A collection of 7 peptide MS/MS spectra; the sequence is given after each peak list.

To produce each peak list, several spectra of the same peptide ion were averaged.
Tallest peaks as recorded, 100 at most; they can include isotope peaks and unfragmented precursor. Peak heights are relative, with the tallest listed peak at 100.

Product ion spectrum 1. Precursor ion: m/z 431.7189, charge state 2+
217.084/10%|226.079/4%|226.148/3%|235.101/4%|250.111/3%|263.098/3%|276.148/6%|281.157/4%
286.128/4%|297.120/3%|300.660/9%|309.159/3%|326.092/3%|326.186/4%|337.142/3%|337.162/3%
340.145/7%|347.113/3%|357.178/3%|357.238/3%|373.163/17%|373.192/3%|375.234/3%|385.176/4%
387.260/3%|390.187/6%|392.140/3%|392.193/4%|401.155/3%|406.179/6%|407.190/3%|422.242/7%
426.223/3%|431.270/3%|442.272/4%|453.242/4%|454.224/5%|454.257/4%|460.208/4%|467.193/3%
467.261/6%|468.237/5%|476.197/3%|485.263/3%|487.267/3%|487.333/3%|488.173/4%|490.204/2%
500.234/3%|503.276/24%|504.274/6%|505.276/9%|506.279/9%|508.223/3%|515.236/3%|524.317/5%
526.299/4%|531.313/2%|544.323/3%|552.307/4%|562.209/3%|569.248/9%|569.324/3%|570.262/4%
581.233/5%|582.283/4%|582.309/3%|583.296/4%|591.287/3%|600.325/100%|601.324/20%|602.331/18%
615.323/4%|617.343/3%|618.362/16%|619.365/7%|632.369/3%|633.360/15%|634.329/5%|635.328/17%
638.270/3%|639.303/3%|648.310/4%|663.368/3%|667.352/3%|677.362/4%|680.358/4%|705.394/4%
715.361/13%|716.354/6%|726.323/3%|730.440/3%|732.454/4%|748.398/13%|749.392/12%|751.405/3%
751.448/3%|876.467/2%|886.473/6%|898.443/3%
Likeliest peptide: FDPLNEK
ID confidence: 0.98
Modified residues: none; Chemical formula: C39H59N9O13
Fragment annotation: 276.148 y(2) +EK, 390.187 y(3) +N, 503.276 y(4) +L, 600.325 y(5) +P, 300.660 y(5)^2, 715.361 y(6) +D, 263.098 b(2) +FD, 373.163 y(3)-NH3, 485.263 y(4)-H2O, 582.309 y(5)-H2O, 583.296 y(5)-NH3, 569.248 b(5)-H2O, 570.262 b(5)-NH3, 235.101 a(2), 454.224 PLNE internal, 504.274 y(4) 13C, 601.324 y(5) 13C, 716.354 y(6) 13C

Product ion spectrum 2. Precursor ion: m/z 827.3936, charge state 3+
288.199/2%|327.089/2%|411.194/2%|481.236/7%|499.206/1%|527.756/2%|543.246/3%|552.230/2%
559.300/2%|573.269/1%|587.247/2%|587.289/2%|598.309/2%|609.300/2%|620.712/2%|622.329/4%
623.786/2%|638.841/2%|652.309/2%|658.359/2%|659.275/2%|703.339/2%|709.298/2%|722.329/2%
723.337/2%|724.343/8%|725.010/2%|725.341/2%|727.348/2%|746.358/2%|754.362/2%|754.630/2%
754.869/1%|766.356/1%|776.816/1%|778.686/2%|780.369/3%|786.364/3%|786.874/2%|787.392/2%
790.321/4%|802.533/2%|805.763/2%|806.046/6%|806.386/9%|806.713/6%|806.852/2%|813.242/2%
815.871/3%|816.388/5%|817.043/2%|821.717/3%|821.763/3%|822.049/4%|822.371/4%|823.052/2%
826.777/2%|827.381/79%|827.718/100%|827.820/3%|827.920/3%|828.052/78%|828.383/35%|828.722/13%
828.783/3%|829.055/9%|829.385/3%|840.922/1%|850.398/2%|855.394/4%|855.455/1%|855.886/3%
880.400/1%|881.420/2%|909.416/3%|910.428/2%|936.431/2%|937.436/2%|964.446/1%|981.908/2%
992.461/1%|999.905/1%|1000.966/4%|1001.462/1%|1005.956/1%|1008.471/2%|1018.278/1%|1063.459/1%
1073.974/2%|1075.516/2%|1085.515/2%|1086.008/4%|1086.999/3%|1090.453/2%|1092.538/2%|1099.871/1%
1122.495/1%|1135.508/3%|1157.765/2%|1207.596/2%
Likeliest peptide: FYGLQYHPEVTHSAQGM(ox)ETLR
ID confidence: 0.99
Modified residues: oxidation on M17; Chemical formula: C110H162N30O34S
Fragment annotation: 288.199 y(2) +LR, 722.329 y(6), 850.398 y(7) +Q, 1008.471 y(9) +SA, 573.269 y(10)^2 +H, 623.786 y(11)^2 +T, 786.364 y(14)^2 +PEV, 936.431 y(16)^2 +YH, 1085.515 y(19)^2 +GLQ, 481.236 b(4), 609.300 b(5) +Q, 909.416 b(7) +YH, 1135.508 b(9) +PE, 780.369 b(13)^2, 815.871 b(14)^2 +A, 981.908 b(17)^2 +QGM(ox), 754.362 b(6)-H2O, 806.852 b(14)-H2O^2, 881.420 a(7), 806.046 p-CH4SO^3, 821.717 p-NH3^3, 827.381 p^3, 723.337 y(6) 13C, 786.874 y(14)^2 13C, 806.386 p-CH4SO^3 13C, 806.713 p-CH4SO^3 13C2, 822.049 p-NH3^3 13C, 822.371 p-NH3^3 13C2, 827.718 p^3 13C, 828.052 p^3 13C2, 828.383 p^3 13C3, 910.428 b(7) 13C, 1086.008 y(19)^2 13C

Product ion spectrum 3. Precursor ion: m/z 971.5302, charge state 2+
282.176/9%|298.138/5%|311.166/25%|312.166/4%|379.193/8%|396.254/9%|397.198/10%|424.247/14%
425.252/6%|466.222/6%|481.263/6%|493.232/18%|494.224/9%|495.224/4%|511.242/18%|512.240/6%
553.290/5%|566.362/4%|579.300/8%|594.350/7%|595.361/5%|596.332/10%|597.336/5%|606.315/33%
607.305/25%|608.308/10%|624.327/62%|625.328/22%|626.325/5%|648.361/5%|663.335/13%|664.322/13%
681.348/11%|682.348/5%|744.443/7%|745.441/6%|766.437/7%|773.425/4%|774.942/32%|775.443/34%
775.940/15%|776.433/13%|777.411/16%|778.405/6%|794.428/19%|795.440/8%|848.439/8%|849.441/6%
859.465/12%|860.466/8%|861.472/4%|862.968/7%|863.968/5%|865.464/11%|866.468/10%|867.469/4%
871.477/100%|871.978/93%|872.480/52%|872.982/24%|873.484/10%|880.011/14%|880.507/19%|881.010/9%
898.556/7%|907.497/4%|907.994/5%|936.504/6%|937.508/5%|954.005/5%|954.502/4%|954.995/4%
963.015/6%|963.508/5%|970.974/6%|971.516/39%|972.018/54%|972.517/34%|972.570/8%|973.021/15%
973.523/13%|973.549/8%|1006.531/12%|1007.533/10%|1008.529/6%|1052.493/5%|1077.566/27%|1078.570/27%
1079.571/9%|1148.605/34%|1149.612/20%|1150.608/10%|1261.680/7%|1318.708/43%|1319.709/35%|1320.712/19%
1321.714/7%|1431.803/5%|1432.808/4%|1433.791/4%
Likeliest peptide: EAPVNIGLAAFDLLEEIK
ID confidence: 0.99
Modified residues: none; Chemical formula: C89H144N20O28
Fragment annotation: 744.443 y(6), 859.465 y(7) +D, 1006.531 y(8) +F, 1077.566 y(9) +A, 1148.605 y(10) +A, 1261.680 y(11) +L, 1318.708 y(12) +G, 1431.803 y(13) +I, 773.425 y(14)^2 +N, 871.477 y(16)^2 +PV, 298.138 b(3) +EAP, 397.198 b(4) +V, 511.242 b(5) +N, 624.327 b(6) +I, 681.348 b(7) +G, 794.428 b(8) +L, 865.464 b(9) +A, 936.504 b(10) +A, 862.968 y(16)-NH3^2, 379.193 b(4)-H2O, 493.232 b(5)-H2O, 494.224 b(5)-NH3, 606.315 b(6)-H2O, 607.305 b(6)-NH3, 663.335 b(7)-H2O, 664.322 b(7)-NH3, 777.411 b(8)-NH3, 848.439 b(9)-NH3, 596.332 a(6), 766.437 a(8), 963.015 p-NH3^2, 971.516 p^2, 311.166 PVN internal, 424.247 PVNI internal, 481.263 PVNIG internal, 594.350 PVNIGL internal, 312.166 PVN internal 13C, 425.252 PVNI internal 13C, 495.224 b(5)-NH3 13C, 512.240 b(5) 13C, 595.361 PVNIGL internal 13C, 597.336 a(6) 13C, 608.308 b(6)-NH3 13C, 625.328 b(6) 13C, 626.325 b(6) 13C2, 682.348 b(7) 13C, 745.441 y(6) 13C, 778.405 b(8)-NH3 13C, 795.440 b(8) 13C, 849.441 b(9)-NH3 13C, 860.466 y(7) 13C, 861.472 y(7) 13C2, 866.468 b(9) 13C, 867.469 b(9) 13C2, 871.978 y(16)^2 13C, 872.480 y(16)^2 13C2, 872.982 y(16)^2 13C3, 937.508 b(10) 13C, 963.508 p-NH3^2 13C, 972.018 p^2 13C, 972.517 p^2 13C2, 973.021 p^2 13C3, 1007.533 y(8) 13C, 1008.529 y(8) 13C2, 1078.570 y(9) 13C, 1079.571 y(9) 13C2, 1149.612 y(10) 13C, 1150.608 y(10) 13C2, 1319.709 y(12) 13C, 1320.712 y(12) 13C2, 1321.714 y(12) 13C3, 1432.808 y(13) 13C, 1433.791 y(13) 13C2

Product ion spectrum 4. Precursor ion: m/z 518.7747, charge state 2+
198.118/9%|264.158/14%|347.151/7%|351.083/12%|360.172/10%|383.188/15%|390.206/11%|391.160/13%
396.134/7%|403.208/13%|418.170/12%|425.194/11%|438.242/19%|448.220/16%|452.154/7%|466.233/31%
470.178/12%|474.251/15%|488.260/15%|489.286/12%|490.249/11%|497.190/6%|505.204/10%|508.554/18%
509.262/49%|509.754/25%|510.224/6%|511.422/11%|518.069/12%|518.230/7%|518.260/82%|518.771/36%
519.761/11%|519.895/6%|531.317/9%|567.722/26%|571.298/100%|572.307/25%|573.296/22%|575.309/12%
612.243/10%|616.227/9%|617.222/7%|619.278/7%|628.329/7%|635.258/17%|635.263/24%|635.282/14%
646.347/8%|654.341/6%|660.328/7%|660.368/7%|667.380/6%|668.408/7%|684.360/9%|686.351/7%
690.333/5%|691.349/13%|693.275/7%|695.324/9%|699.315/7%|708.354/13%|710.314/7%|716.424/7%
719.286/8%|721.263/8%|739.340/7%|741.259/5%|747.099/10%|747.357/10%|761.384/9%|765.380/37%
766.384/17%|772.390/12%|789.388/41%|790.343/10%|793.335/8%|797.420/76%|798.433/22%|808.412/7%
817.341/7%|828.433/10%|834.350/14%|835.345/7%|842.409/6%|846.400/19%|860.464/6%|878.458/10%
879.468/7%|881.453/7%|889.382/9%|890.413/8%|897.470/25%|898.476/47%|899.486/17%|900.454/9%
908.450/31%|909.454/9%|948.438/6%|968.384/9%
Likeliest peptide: GTLGHPPETK
ID confidence: 0.99
Modified residues: none; Chemical formula: C45H73N13O15
Fragment annotation: 474.251 y(4), 571.298 y(5) +P, 708.354 y(6) +H, 765.380 y(7) +G, 383.188 y(7)^2, 878.458 y(8) +L, 490.249 y(9)^2 +T, 466.233 b(5), 660.328 b(7) +PP, 789.388 b(8) +E, 890.413 b(9) +T, 360.172 y(3)-NH3, 690.333 y(6)-H2O, 691.349 y(6)-NH3, 747.357 y(7)-H2O, 860.464 y(8)-H2O, 448.220 b(5)-H2O, 438.242 a(5), 761.384 a(8), 509.754 p-H2O^2, 518.771 p^2, 425.194 PPET internal, 572.307 y(5) 13C, 766.384 y(7) 13C, 879.468 y(8) 13C

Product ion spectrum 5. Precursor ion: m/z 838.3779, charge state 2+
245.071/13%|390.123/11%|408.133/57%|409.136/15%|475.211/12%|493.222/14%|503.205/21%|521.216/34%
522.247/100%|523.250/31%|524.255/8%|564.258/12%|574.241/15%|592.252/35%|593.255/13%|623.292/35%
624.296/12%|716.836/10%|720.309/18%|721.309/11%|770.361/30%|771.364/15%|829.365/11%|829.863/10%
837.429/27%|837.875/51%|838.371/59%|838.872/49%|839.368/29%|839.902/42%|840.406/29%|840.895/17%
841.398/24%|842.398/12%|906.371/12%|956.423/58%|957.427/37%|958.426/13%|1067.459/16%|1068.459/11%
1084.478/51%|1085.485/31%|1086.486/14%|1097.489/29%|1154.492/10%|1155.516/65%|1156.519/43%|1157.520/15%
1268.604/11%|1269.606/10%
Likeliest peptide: EDYLAQN(deam)AFTPYDK
ID confidence: 0.99
Modified residues: deamidation on N7; Chemical formula: C76H106N16O27; Source protein: V-type proton ATPase catalytic subunit A (P49087)
Fragment annotation: 522.247 y(4), 623.292 y(5) +T, 770.361 y(6) +F, 841.398 y(7) +A, 956.423 y(8) +N(deam), 1084.478 y(9) +Q, 1155.516 y(10) +A, 1268.604 y(11) +L, 245.071 b(2) +ED, 408.133 b(3) +Y, 521.216 b(4) +L, 592.252 b(5) +A, 720.309 b(6) +Q, 906.371 b(8) +N(deam)A, 1154.492 b(10) +FT, 1067.459 y(9)-NH3, 390.123 b(3)-H2O, 503.205 b(4)-H2O, 574.241 b(5)-H2O, 493.222 a(4), 564.258 a(5), 829.365 p-H2O^2, 838.371 p^2, 409.136 b(3) 13C, 523.250 y(4) 13C, 524.255 y(4) 13C2, 593.255 b(5) 13C, 624.296 y(5) 13C, 721.309 b(6) 13C, 771.364 y(6) 13C, 829.863 p-H2O^2 13C, 838.872 p^2 13C, 839.368 p^2 13C2, 842.398 y(7) 13C, 957.427 y(8) 13C, 958.426 y(8) 13C2, 1068.459 y(9)-NH3 13C, 1085.485 y(9) 13C, 1086.486 y(9) 13C2, 1156.519 y(10) 13C, 1157.520 y(10) 13C2, 1269.606 y(11) 13C

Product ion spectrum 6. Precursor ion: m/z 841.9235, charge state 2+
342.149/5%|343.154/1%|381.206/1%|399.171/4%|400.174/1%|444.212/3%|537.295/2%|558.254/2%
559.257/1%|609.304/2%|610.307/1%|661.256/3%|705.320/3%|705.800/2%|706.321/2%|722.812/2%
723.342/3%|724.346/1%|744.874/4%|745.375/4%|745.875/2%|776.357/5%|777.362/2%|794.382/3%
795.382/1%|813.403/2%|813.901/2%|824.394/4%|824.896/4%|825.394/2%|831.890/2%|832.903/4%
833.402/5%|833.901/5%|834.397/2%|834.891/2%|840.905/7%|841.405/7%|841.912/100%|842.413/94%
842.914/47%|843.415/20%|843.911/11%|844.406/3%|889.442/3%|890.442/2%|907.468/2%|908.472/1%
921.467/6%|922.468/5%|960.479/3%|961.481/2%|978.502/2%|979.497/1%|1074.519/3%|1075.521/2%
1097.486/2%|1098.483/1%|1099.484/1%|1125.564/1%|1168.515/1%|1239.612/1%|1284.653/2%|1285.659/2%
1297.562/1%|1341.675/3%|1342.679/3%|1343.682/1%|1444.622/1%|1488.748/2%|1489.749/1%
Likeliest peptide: GHFGPINALAFNPDGR
ID confidence: 0.99
Modified residues: none; Chemical formula: C76H111N23O21
Fragment annotation: 444.212 y(4), 558.254 y(5) +N, 705.320 y(6) +F, 776.357 y(7) +A, 889.442 y(8) +L, 960.479 y(9) +A, 1074.519 y(10) +N, 1284.653 y(12) +PI, 1341.675 y(13) +G, 1488.748 y(14) +F, 744.874 y(14)^2, 813.403 y(15)^2 +H, 342.149 b(3) +GHF, 399.171 b(4) +G, 609.304 b(6) +PI, 723.342 b(7) +N, 794.382 b(8) +A, 907.468 b(9) +L, 978.502 b(10) +A, 1125.564 b(11) +F, 1239.612 b(12) +N, 832.903 p-H2O^2, 833.402 p-NH3^2, 841.912 p^2, 343.154 b(3) 13C, 400.174 b(4) 13C, 559.257 y(5) 13C, 610.307 b(6) 13C, 706.321 y(6) 13C, 724.346 b(7) 13C, 745.375 y(14)^2 13C, 745.875 y(14)^2 13C2, 777.362 y(7) 13C, 795.382 b(8) 13C, 813.901 y(15)^2 13C, 833.901 p-NH3^2 13C, 834.397 p-NH3^2 13C2, 834.891 p-NH3^2 13C3, 842.413 p^2 13C, 842.914 p^2 13C2, 843.415 p^2 13C3, 890.442 y(8) 13C, 908.472 b(9) 13C, 961.481 y(9) 13C, 979.497 b(10) 13C, 1075.521 y(10) 13C, 1285.659 y(12) 13C, 1342.679 y(13) 13C, 1343.682 y(13) 13C2, 1489.749 y(14) 13C

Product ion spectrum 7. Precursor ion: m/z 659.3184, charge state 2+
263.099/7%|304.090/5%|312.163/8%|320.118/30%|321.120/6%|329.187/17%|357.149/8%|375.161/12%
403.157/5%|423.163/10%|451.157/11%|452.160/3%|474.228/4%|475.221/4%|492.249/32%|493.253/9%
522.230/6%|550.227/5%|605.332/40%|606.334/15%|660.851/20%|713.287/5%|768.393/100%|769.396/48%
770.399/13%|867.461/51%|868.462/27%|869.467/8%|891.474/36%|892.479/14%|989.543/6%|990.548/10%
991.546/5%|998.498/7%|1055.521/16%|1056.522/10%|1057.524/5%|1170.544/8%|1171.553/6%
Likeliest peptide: FDGMVYLYPGR
ID confidence: 0.99
Modified residues: none; Chemical formula: C62H88N14O16S
Fragment annotation: 329.187 y(3) +PGR, 492.249 y(4) +Y, 605.332 y(5) +L, 768.393 y(6) +Y, 867.461 y(7) +V, 998.498 y(8) +M, 1055.521 y(9) +G, 1170.544 y(10) +D, 263.099 b(2) +FD, 320.118 b(3) +G, 451.157 b(4) +M, 550.227 b(5) +V, 713.287 b(6) +Y, 312.163 y(3)-NH3, 475.221 y(4)-NH3, 423.163 a(4), 522.230 a(5), 304.090 DGM internal, 403.157 DGMV internal, 321.120 b(3) 13C, 452.160 b(4) 13C, 493.253 y(4) 13C, 606.334 y(5) 13C, 769.396 y(6) 13C, 770.399 y(6) 13C2, 868.462 y(7) 13C, 869.467 y(7) 13C2, 1056.522 y(9) 13C, 1057.524 y(9) 13C2, 1171.553 y(10) 13C

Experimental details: Source organism: Zea mays. Fragmentation = CID.